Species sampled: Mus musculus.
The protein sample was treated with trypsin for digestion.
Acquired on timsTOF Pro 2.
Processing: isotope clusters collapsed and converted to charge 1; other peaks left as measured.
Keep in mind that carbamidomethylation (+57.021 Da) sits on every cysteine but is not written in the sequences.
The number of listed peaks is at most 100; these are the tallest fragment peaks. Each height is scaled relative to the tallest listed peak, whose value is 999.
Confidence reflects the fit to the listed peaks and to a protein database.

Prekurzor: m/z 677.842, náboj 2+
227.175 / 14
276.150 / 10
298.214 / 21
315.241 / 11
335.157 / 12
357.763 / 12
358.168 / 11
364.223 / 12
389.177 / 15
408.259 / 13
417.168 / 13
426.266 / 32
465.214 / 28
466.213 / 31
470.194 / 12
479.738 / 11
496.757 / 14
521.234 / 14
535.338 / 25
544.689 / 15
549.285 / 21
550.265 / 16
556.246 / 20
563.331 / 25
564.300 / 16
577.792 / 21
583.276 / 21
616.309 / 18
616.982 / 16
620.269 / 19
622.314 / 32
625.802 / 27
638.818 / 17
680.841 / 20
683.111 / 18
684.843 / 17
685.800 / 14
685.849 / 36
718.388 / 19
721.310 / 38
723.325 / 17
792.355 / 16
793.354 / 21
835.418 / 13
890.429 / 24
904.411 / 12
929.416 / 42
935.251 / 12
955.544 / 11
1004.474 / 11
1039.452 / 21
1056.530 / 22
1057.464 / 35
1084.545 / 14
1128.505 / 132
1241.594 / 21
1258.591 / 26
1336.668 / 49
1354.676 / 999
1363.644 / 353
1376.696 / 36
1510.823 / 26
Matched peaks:
* 227.175 = b2
* 298.214 = b3
* 408.259 = b4-H2O
* 426.266 = b4
* 465.214 = y8(2+)
* 535.338 = a5
* 556.246 = y10-NH3(2+)
* 563.331 = b5
* 620.269 = y5
* 718.388 = b7-NH3
* 721.310 = y6
* 792.355 = y7
* 929.416 = y8
* 1039.452 = y9-H2O
* 1057.464 = y9
* 1128.505 = y10
* 1241.594 = y11
* 1354.676 = parent
Best match: LLAQHATSECPK
Conf.: 99%
Not ruled out: none
Theoretical neutral mass: 1353.6711 Da
Matched intensity: 57%
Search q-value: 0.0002
Taxon: Mus musculus
Observed mass: 1353.669 Da
Order not fixed by the main ion series: S8-K12